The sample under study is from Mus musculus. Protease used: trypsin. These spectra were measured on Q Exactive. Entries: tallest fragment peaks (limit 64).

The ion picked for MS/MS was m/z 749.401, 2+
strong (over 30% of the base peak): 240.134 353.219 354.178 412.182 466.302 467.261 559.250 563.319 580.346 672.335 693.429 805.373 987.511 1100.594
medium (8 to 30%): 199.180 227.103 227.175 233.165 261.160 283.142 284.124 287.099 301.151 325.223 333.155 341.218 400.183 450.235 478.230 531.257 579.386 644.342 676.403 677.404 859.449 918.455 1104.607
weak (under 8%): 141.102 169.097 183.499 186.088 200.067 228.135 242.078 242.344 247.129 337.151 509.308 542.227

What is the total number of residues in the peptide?
It has 14 residues.

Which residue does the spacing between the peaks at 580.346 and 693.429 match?
The residue matching the gap of 113.083 is leucine or isoleucine (L/I), residue mass 113.084.

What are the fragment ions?
a2 = 199.180; b2 = 227.175; internal PAA = 240.134; y2 = 247.129; internal NPA = 283.142; internal PEG = 284.124; internal GQF = 333.155; b3 = 341.218; internal PAAI = 353.219; internal NPAA = 354.178; internal PEGQ = 412.182; b5 = 509.308; internal PEGQF = 559.250; b6-NH3 = 563.319; b6 = 580.346; internal PEGQFI = 672.335; b7-NH3 = 676.403; b7 = 693.429; y7 = 805.373; y8 = 918.455; b11 = 1104.607

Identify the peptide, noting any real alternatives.
1. ILNPAAIPEGQFID (confidence 0.99)

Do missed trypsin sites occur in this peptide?
The peptide contains none.